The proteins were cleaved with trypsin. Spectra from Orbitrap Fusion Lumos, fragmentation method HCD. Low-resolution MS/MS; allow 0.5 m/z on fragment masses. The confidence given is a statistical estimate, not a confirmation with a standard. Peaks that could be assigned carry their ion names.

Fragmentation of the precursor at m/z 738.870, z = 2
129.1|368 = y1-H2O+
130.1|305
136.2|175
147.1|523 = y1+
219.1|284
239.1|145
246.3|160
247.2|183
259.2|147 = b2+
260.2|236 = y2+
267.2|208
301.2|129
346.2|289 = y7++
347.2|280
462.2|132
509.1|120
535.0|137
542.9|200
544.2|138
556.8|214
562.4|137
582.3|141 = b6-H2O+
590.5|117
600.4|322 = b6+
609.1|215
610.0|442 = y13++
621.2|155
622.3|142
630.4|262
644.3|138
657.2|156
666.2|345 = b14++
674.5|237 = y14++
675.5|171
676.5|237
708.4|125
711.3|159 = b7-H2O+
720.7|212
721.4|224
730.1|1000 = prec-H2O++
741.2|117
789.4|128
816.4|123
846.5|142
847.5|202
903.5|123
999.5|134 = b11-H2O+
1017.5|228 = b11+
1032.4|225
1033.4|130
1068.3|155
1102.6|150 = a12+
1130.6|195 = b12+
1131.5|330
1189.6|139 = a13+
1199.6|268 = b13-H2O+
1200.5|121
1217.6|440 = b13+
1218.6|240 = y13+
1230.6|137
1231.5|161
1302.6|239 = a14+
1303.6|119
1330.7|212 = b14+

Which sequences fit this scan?
EEAGGREGGSSLSIK [very high]

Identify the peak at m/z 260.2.
The peak at m/z 260.2 is y2+: the last 2 residues (IK), charge 1+.

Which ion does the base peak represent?
The ion at m/z 730.1 is prec-H2O++, corresponding to the whole peptide after loss of water.